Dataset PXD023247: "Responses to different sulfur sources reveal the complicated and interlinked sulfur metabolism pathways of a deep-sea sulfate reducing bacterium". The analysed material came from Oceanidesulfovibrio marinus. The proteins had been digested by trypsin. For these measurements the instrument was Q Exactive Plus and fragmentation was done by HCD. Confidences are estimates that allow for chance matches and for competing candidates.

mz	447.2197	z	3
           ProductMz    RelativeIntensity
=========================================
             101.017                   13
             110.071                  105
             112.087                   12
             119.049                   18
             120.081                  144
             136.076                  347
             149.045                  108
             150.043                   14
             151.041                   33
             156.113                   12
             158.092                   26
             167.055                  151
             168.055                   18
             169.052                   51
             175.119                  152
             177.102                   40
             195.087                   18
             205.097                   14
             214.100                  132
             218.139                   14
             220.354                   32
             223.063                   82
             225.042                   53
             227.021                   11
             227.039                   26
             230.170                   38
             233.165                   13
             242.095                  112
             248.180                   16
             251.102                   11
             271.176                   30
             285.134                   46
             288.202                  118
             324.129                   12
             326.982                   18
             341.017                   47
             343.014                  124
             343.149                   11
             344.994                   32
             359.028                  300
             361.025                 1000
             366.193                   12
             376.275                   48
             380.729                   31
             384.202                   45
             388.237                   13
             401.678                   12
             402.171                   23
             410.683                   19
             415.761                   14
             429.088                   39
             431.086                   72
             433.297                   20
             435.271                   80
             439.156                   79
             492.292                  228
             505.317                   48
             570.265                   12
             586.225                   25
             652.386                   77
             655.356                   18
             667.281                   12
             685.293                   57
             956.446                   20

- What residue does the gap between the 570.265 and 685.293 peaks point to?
  The distance between the peaks is 115.028, which fits the residue mass of aspartate (D), 115.027.

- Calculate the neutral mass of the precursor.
  1338.637 Da, where the mass equals 3 times (m/z − 1.00728).

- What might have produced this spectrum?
    VFHGEDYGFLR - 0.99

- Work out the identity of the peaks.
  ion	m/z
Imm-H	110.071
Imm-R-NH3	112.087
Imm-F	120.081
Imm-Y	136.076
y1-NH3	158.092
y1	175.119
y3++	218.139
y2-NH3	271.176
y2	288.202
int. HGE	324.129
b6++	343.149
b3-H2O	366.193
b3	384.202
y3	435.271
int. HGED	439.156
y4	492.292
b5	570.265
y5	655.356
b6-H2O	667.281
b6	685.293
y8	956.446

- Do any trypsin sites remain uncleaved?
  There are none.

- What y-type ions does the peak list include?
  y1, y2, y3, y4, y5 and y8.

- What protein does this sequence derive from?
  HPF/RaiA family ribosome-associated protein (DQK91_18340, A0A6P1ZBH0), residues 127 to 137.

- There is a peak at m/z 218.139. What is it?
  Peak at m/z 218.139, assigned y3++: the last 3 residues (FLR), charge 2+.